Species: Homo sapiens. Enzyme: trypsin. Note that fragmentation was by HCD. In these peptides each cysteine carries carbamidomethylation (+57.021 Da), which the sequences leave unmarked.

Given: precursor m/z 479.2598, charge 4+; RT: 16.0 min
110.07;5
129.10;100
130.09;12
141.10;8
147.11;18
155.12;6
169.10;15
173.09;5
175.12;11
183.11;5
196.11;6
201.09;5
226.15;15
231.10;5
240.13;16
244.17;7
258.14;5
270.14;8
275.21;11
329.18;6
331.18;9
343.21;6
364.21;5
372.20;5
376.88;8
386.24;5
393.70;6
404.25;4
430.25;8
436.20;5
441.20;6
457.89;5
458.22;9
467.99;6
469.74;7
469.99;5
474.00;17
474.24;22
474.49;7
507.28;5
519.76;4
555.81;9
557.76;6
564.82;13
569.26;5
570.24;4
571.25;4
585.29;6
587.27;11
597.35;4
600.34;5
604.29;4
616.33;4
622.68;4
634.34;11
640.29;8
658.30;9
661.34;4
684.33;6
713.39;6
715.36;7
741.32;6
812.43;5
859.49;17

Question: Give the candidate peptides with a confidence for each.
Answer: KAEEEKAPATPKTEEKK
Estimated confidence: 0.99

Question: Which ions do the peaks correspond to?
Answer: {"129.10": "y1-H2O", "147.11": "y1", "859.49": "y7", "240.13": "int APA", "564.82": "y10^2", "130.09": "y1-NH3", "634.34": "y5", "275.21": "y2", "587.27": "b5", "458.22": "b4", "555.81": "y10-H2O^2", "376.88": "y10^3", "270.14": "int PAT", "430.25": "y7^2", "715.36": "b6", "329.18": "b3", "585.29": "int PKTEE", "713.39": "int PKTEEK", "393.70": "b7^2", "441.20": "b4-NH3", "183.11": "b2-NH3", "600.34": "y11^2", "569.26": "b5-H2O", "258.14": "y4-H2O^2", "386.24": "y3-H2O", "507.28": "y9-H2O^2", "570.24": "b5-NH3", "616.33": "y5-H2O", "404.25": "y3", "519.76": "b10-NH3^2"}

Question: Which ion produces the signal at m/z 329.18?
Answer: m/z 329.18: b3, the first 3 residues (KAE), charge 1+.

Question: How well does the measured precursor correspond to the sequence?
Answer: The theoretical value, m/z 479.2599, yields a relative error of -0.2 ppm.

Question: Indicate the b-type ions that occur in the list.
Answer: b3, b4, b5, b6 and b7.

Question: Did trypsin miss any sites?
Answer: The chain stayed uncut after K1, K6, K12 and K16, which makes 4.